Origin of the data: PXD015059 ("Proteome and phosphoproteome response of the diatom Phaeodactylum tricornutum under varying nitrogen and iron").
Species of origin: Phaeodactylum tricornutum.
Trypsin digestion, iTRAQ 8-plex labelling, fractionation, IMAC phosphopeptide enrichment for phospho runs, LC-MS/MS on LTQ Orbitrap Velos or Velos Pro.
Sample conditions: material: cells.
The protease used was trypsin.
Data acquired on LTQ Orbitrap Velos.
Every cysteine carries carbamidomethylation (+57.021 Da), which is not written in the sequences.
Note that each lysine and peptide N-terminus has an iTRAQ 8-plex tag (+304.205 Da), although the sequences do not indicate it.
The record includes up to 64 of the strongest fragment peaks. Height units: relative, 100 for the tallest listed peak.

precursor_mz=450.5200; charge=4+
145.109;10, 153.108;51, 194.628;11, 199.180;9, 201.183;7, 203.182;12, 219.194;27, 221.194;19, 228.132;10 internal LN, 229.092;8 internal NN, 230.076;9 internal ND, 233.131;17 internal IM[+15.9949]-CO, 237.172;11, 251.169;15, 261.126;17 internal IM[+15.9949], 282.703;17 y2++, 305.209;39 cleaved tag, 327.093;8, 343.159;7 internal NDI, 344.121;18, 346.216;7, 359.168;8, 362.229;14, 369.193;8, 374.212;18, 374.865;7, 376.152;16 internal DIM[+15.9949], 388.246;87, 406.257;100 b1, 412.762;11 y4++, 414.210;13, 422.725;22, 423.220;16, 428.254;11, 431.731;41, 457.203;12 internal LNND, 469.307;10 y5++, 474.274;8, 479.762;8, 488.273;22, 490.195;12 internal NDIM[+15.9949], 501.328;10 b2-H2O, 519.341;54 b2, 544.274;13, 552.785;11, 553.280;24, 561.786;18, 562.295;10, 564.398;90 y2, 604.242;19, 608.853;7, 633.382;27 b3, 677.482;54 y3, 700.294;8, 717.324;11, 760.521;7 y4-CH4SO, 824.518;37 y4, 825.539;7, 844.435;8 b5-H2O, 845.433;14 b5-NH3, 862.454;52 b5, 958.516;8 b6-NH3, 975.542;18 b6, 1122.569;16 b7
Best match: TLNNDIM[+15.9949]LIK [confident, 99%]
Modified residues: oxidation on M7 | Calculated monoisotopic mass: 1798.0484 Da | Mass error: +1.4 ppm | Matched intensity: 53% | Bond coverage: 7 of 9 | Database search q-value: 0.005 | Protein: Serine protease 1 (PRSS1, P00760)